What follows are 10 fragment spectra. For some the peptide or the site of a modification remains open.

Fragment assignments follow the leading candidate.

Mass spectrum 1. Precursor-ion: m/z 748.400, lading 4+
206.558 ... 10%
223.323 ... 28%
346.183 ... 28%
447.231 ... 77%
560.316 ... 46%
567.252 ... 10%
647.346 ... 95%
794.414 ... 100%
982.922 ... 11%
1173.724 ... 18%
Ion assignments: y3 at 346.183, y4 at 447.231, y5 at 560.316, y6 at 647.346, y7 at 794.414
Call: KQVAGTNAEVDALLKEVSETLFSLTGNR
Confidence in the match: 0.60
Other possibilities: another sequence or form, probability 0.40

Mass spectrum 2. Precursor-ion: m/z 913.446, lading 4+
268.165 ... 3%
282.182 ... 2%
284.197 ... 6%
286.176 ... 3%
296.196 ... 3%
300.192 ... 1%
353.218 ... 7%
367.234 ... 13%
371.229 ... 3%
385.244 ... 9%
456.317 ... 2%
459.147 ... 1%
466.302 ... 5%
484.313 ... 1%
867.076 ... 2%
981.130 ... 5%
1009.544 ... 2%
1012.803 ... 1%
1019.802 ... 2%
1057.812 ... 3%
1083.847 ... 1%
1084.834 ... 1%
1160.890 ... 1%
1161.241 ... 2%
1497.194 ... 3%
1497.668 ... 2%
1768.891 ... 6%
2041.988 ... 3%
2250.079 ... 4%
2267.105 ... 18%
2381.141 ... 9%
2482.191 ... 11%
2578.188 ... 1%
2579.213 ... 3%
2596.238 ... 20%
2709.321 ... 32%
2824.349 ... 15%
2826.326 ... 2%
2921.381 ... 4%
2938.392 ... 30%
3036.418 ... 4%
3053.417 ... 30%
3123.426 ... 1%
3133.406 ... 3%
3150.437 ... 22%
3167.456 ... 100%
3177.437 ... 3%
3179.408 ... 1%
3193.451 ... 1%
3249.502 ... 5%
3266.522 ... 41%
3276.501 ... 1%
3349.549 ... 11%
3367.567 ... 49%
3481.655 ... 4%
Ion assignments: AIT-H2O internal at 268.165, b3 at 284.197, AIT internal at 286.176, b4-H2O at 367.234, b4 at 385.244, a5 at 456.317, NDND internal at 459.147, b5-H2O at 466.302, b5 at 484.313, y8 at 1009.544, y31+++ at 1160.890, y15 at 1768.891, y18 at 2041.988, y20-NH3 at 2250.079, y20 at 2267.105, y21 at 2381.141, y22 at 2482.191, y23-NH3 at 2579.213, y23 at 2596.238, y24 at 2709.321, y25 at 2824.349, y26-NH3 at 2921.381, y26 at 2938.392, y27 at 3053.417, y28-NH3 at 3150.437, y28 at 3167.456, y29-NH3 at 3249.502, y29 at 3266.522, y30-H2O at 3349.549, y30 at 3367.567
Call: VAITVNDNDLNTNPQGTDRTTSGQEYIRVTSDR
Confidence in the match: 0.90

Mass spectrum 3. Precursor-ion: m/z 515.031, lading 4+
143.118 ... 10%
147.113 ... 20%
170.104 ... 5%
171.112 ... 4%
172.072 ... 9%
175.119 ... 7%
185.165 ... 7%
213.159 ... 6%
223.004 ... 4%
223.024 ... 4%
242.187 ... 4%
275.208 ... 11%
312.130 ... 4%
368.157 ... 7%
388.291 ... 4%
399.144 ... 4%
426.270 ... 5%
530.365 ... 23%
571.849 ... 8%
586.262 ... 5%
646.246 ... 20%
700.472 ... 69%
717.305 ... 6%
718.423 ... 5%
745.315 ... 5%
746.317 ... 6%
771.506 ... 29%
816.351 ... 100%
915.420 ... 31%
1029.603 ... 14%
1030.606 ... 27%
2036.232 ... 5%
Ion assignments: VA-CO internal at 143.118, y1 at 147.113, VA internal at 171.112, GGG internal at 172.072, VI-CO internal at 185.165, VI internal at 213.159, LK internal at 242.187, y2 at 275.208, b3 at 368.157, y3 at 388.291, y5 at 530.365, y13++ at 571.849, b5 at 646.246, y7 at 700.472, b6 at 745.315, y8 at 771.506, b7 at 816.351, b8 at 915.420, y12 at 1029.603
Call: TEHYDVAVIGGGSAGLAALKK
Confidence in the match: 0.99

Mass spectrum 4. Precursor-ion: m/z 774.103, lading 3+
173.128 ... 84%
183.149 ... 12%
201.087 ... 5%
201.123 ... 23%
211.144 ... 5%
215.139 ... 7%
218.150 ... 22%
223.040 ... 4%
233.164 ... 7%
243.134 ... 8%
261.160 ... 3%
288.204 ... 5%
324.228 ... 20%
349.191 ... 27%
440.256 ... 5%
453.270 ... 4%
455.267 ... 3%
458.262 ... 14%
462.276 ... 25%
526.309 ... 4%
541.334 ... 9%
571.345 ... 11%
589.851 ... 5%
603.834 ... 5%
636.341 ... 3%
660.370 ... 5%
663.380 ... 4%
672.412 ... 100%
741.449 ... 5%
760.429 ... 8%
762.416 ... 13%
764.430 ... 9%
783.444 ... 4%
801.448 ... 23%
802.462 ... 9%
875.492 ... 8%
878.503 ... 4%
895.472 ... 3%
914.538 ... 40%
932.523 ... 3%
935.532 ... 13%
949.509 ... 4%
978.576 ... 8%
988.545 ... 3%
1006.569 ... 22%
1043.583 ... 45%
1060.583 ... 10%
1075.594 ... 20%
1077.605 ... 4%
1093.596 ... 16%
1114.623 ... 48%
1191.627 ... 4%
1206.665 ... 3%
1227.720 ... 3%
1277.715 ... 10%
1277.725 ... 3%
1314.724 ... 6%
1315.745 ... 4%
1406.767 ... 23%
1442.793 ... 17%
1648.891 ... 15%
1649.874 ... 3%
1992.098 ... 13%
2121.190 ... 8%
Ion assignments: a2 at 173.128, PI-CO internal at 183.149, AE internal at 201.087, b2 at 201.123, PI internal at 211.144, EI-CO internal at 215.139, y2 at 218.150, EI internal at 243.134, PIL internal at 324.228, y3 at 349.191, b4-H2O at 440.256, LEPI internal at 453.270, PILM internal at 455.267, b4 at 458.262, y4 at 462.276, PILMA internal at 526.309, b5 at 571.345, y6 at 672.412, b7 at 741.449, b15++ at 760.429, y7-H2O at 783.444, y7 at 801.448, y17++ at 875.492, b8 at 878.503, y8 at 914.538, b9 at 935.532, a10 at 978.576, b10 at 1006.569, y9 at 1043.583, y20++ at 1060.583, b11-H2O at 1075.594, b11 at 1093.596, y10 at 1114.623, b13 at 1277.725, y12 at 1314.724, b14 at 1406.767, y14 at 1442.793, b16 at 1648.891, y19 at 1992.098
Call: SLKEIGLHGASLAELEPILMAK
Confidence in the match: 0.99

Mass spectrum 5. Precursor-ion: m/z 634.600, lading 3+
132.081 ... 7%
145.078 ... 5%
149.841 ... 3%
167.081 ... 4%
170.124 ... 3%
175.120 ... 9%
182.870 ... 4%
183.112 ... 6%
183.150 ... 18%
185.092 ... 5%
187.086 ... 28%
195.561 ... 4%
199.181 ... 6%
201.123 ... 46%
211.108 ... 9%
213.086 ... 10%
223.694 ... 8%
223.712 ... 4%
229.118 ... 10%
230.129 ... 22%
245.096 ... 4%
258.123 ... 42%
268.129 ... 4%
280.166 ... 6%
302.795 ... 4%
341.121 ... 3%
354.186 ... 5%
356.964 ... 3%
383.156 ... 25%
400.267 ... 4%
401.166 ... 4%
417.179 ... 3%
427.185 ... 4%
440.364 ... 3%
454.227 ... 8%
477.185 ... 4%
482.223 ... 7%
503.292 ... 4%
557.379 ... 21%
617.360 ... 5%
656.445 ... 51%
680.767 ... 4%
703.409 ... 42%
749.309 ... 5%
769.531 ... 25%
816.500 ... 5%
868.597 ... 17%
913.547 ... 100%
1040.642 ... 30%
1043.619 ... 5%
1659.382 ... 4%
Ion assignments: a2 at 230.129, b2 at 258.123, y12++ at 749.309
Call: AWFPDVDEM(ox)MRDMDK
Confidence in the match: 0.20
Other possibilities: AWFPDVDEMM(ox)RDMDK, probability 0.20; AWFPDVDEMMRDM(ox)DK, probability 0.15; another sequence or form, probability 0.45
These differ only in where the modification sits.

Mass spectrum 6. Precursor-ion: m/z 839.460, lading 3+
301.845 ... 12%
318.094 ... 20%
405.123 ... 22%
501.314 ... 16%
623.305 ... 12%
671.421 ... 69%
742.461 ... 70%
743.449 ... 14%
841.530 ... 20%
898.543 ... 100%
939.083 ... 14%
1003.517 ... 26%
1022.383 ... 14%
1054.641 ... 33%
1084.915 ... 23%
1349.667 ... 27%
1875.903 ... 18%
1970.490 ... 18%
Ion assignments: y5 at 501.314, y7 at 671.421, y8 at 742.461, y9 at 841.530, y10 at 898.543, b9 at 1003.517, y12 at 1054.641, b13 at 1349.667
Call: AEADRAYLIGMTGIGVGVAGIAIAAR
Confidence in the match: 0.90

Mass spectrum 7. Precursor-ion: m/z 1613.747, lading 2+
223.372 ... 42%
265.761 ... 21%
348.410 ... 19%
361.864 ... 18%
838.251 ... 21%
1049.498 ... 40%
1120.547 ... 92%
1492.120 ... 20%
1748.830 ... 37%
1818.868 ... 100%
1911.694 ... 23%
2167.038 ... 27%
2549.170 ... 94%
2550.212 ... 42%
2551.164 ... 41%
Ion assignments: y10 at 1049.498, y11 at 1120.547, y17 at 1818.868
Call: C(cam)AEVSMPSAQYALASYYTIAMAEASSNLAR
Confidence in the match: 0.60
Other possibilities: another sequence or form, probability 0.40

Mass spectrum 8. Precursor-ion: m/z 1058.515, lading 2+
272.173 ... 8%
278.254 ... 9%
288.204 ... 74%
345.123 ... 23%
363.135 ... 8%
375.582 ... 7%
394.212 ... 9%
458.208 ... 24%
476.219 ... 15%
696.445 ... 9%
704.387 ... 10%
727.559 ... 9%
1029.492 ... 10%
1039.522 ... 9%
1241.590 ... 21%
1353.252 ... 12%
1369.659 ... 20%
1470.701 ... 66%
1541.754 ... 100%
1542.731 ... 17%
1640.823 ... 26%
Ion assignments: y2 at 288.204, b4-H2O at 345.123, b4 at 363.135, b5-H2O at 458.208, b5 at 476.219, y6 at 704.387, y9 at 1039.522, y11 at 1241.590, y13 at 1369.659, y14 at 1470.701, y15 at 1541.754, y16 at 1640.823
Call: M(ox)GGTLVATGATTGYDSTIDLR
Confidence in the match: 0.90

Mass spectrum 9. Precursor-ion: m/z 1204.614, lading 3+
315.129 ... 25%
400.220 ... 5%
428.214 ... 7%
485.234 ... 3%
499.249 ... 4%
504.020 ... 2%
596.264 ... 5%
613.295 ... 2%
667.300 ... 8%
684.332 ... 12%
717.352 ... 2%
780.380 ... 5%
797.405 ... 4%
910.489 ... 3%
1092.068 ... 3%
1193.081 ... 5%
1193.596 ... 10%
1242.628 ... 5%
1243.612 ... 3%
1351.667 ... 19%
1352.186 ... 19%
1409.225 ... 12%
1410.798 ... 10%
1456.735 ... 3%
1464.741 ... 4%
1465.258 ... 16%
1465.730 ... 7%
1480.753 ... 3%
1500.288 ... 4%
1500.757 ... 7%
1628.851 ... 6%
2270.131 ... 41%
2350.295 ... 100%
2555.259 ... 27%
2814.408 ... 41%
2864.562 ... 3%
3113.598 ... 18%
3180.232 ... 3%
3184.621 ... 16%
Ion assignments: b3 at 315.129, a4 at 400.220, b4 at 428.214, b5 at 499.249, b6-NH3 at 596.264, b6 at 613.295, b7-NH3 at 667.300, b7 at 684.332, y6 at 717.352, b8-NH3 at 780.380, b8 at 797.405, b9 at 910.489, y18++ at 1092.068, y20++ at 1193.081, y21++ at 1242.628, y23++ at 1351.667, y12-NH3 at 1456.735, y25++ at 1464.741, y26++ at 1500.288, y19 at 2270.131, y22 at 2555.259, y27 at 3113.598, y28 at 3184.621
Call: AQDIANAILFAVDSPHYVNVNEIMLRPTSQER
Confidence in the match: 0.90

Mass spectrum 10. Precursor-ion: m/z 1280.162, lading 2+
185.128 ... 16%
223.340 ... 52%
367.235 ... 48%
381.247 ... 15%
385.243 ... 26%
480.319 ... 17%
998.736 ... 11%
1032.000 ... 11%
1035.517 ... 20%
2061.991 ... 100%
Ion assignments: b2 at 185.128, b4-H2O at 367.235, b4 at 385.243, b5-H2O at 480.319, y10 at 1035.517, y19 at 2061.991
Call: ALVTLPDNLMEIVDSLKGTMGEGR
Confidence in the match: 0.60
Other possibilities: another sequence or form, probability 0.40

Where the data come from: Species of origin: Nitrososphaera viennensis EN76. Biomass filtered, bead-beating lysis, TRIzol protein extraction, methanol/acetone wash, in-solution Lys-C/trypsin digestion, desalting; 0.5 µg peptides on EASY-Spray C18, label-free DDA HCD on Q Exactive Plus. The protease used was trypsin. The mass spectrometer used for acquisition was Q Exactive Plus. Multiply charged fragments may be listed at their singly charged m/z, since the data were charge-deconvoluted.